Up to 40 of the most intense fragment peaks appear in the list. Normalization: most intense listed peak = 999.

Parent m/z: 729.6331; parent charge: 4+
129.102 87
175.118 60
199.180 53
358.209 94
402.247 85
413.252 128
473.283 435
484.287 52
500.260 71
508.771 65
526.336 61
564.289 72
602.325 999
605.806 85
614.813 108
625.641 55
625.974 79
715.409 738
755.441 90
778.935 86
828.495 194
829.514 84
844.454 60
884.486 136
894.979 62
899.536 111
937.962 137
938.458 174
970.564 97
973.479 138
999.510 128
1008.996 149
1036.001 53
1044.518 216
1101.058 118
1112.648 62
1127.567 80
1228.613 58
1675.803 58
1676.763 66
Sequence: LGVRESLEDQTMNMAKAAAALIEANIR
Confidence: 99%
Formula: C122H211N37O41S2 | Bond coverage: 16 of 26 | Species: Akkermansia muciniphila | Residues whose order the peaks leave open: L1-L7, N13-K16, N25-I26
Fragment annotation: 175.12: y1 | 358.21: y6++ | 402.25: y3 | 473.28: y4 | 500.26: b9++ | 564.29: b10++ | 602.33: y5 | 605.81: b11-H2O++ | 614.81: b11++ | 625.64: b17+++ | 625.97: b17+++ 13C | 715.41: y6 | 755.44: b7 | 778.94: y15++ | 828.50: y7 | 844.45: y16++ | 884.49: b8 | 894.98: y17++ | 899.54: y8 | 937.96: b17++ | 938.46: b17++ 13C | 970.56: y9 | 973.48: b18++ | 999.51: b9 | 1009.00: b19++ | 1036.00: b20-NH3++ | 1044.52: b20++ | 1101.06: b21++ | 1112.65: y11 | 1127.57: b10 | 1228.61: b11

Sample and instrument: The sample was obtained from Akkermansia muciniphila ATCC BAA-835. Conditions of this sample: strain: MucT (ATCC BAA-835); material: cells; medium: basal medium; treatment: vehicle control; time: 21 h. The digestion used trypsin. Mass spectrometer: Orbitrap Exploris 480. Fragmentation method: HCD.